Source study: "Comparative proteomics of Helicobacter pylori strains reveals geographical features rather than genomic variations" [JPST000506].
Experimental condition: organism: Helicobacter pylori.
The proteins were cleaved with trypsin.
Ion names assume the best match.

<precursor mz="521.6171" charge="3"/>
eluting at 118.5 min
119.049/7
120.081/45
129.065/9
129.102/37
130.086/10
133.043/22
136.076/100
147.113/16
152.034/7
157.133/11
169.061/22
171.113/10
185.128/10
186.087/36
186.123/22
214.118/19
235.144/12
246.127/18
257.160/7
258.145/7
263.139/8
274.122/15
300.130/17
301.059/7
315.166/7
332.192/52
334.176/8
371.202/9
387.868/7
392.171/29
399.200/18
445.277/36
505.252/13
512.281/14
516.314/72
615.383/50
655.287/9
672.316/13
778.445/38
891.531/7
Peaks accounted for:
147.11	y1 +K
332.19	y3 +GQ
445.28	y4 +I
516.31	y5 +A
615.38	y6 +V
778.45	y7 +Y
891.53	y8 +I
186.09	b2 +GQ
300.13	b3 +N
399.20	b4 +V
512.28	b5 +I
672.32	b6 +C(cam)
129.10	y1-18
130.09	y1-17
257.16	y2-18
258.15	y2-17
315.17	y3-17
169.06	b2-17
655.29	b6-17
371.20	a4
157.13	internal AI-28
171.11	internal VA
185.13	internal AI
186.12	internal NV-28
214.12	internal NV
235.14	internal YV-28
246.13	internal IC(cam)-28
263.14	internal YV
274.12	internal IC(cam)
334.18	internal YVA
133.04	immonium C(cam)
136.08	immonium Y
ID: GQNVIC(cam)IYVAIGQK
Chance of being right: 0.99
PTMs: carbamidomethylation on C6; Molecular formula: C69H115N19O20S; Precursor mass error: +0.5 ppm; Explained intensity: 85%; Source protein: ATP synthase subunit alpha (atpA, P55987); Location: 189-202; Species: Helicobacter pylori